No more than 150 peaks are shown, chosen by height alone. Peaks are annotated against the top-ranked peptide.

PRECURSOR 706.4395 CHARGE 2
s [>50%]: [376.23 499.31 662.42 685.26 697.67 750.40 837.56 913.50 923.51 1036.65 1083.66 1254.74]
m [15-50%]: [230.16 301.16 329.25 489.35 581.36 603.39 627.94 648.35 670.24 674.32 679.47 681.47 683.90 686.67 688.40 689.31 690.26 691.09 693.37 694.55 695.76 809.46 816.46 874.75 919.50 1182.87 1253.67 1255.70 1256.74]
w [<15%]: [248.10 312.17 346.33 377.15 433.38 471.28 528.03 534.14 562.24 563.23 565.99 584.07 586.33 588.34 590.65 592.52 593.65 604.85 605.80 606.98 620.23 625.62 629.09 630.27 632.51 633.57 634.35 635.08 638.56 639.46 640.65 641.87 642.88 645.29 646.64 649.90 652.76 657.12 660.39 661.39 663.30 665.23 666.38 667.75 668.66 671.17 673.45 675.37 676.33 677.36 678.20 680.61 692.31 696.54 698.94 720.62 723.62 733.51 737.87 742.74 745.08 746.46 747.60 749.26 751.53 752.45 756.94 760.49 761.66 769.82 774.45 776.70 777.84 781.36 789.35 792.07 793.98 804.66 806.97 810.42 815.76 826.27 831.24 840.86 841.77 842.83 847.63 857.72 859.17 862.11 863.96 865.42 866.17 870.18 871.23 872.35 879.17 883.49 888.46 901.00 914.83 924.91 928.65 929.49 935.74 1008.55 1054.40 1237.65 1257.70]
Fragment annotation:
376.23 y1 +K(+229.16)
489.35 y2 +I
603.39 y3 +N
750.40 y4 +F
913.50 y5 +Y
1083.66 y6 +K(+42.01)
329.25 b1 +(+229.16)-V
499.31 b2 +K(+42.01)
662.42 b3 +Y
809.46 b4 +F
923.51 b5 +N
1036.65 b6 +I
586.33 y3-NH3
733.51 y4-NH3
645.29 b3-NH3
301.16 a1
471.28 a2 or y2-H2O
697.67 precursor-H2O²⁺
377.15 y1 M+1
663.30 b3 M+1
751.53 y4 M+1
810.42 b4 M+1
Best hit: (+229.16)-VK(+42.01)YFNIK(+229.16)
Conf.: 99%
Alternatives: none
Elemental formula: C63[13C]8H112N12[15N]2O15 | Calculated monoisotopic mass: 1410.8641 Da | Matched intensity: 34% | Bond coverage: 6 of 6 | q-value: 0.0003 | Taxon: Homo sapiens | Observed mass: 1410.864 Da | Residues the ladder does not order: none

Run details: The sample was taken from Homo sapiens. The proteins were cleaved with trypsin. Tandem mass spectra were obtained on Orbitrap Fusion by means of CID fragmentation. Fragment masses are of low resolution, good to about 0.5 m/z.